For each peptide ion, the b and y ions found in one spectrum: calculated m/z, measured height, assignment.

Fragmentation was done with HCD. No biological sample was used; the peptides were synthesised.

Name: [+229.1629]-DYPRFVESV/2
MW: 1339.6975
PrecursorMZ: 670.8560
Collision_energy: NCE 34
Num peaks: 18
118.09 14 y1
205.12 35 y2
334.16 4 y3
345.20 100 b1
381.21 43 b4++
417.23 3 y7++
454.75 10 b5++
504.28 11 b6++
508.26 32 b2
568.80 60 b7++
605.31 2 b3
612.32 24 b8++
736.40 2 y6
761.41 1 b4
833.45 12 y7
996.51 40 y8
1007.55 1 b6
1136.59 2 b7

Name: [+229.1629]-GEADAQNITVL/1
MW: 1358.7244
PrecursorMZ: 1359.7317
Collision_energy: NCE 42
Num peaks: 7
287.19 12 b1
416.23 34 b2
487.27 13 b3
602.30 100 b4
673.34 20 b5
801.39 18 b6
915.44 16 b7

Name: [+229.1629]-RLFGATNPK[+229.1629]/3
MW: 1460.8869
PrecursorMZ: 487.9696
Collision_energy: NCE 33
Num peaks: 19
193.64 5 b1++
237.17 38 y2++
294.19 5 y3++
323.72 2 b3++
352.23 5 b4++
376.28 36 y1
386.27 3 b1
387.74 9 b5++
438.27 18 b6++
473.33 100 y2
495.29 61 b7++
543.82 2 b8++
587.37 11 y3
688.42 4 y4
703.45 3 b4
774.48 6 b5
816.48 2 y6
875.53 8 b6
989.57 12 b7

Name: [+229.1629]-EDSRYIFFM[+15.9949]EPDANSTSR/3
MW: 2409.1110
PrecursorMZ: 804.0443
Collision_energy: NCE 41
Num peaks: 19
175.12 39 y1
262.15 12 y2
359.19 34 b4++
363.20 9 y3
424.20 5 y8++
440.72 11 b5++
450.23 10 y4
474.24 68 b2
497.26 15 b6++
561.27 11 b3
564.27 11 y5
570.80 22 b7++
635.31 100 y6
644.33 21 b8++
717.37 4 b4
782.37 5 b10++
847.39 54 y8
888.41 7 b12++
1140.59 4 b7

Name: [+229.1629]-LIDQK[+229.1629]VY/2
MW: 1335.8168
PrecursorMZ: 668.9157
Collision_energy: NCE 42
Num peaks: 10
343.25 87 b1
456.34 29 b2
528.84 32 b5++
571.37 100 b3
578.38 7 b6++
638.41 20 y3
699.42 22 b4
766.47 38 y4
881.49 21 y5
994.58 20 y6

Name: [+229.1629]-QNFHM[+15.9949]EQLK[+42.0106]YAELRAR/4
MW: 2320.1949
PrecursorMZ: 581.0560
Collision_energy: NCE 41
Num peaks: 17
120.08 55 imm F
175.12 61 y1
246.16 14 y2
258.17 32 y4++
358.23 29 b1
378.70 34 b4++
402.26 6 y3
439.75 12 y7++
472.27 100 b2
515.34 9 y4
524.80 22 y8++
581.34 99 y9++
619.34 87 b3
645.37 26 y10++
709.89 23 y11++
715.42 12 y6
878.48 10 y7

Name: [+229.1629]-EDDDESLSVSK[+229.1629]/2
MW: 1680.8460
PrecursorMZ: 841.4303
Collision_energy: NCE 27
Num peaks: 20
359.21 34 b1
376.28 43 y1
463.31 78 y2
474.24 69 b2
562.38 22 y3
589.27 100 b3
649.41 45 y4
704.29 88 b4
762.49 15 y5
833.34 27 b5
849.52 32 y6
920.37 15 b6
978.57 45 y7
1033.45 14 b7
1093.59 35 y8
1120.48 11 b8
1208.62 19 y9
1219.55 11 b9
1306.58 8 b10
1323.65 9 y10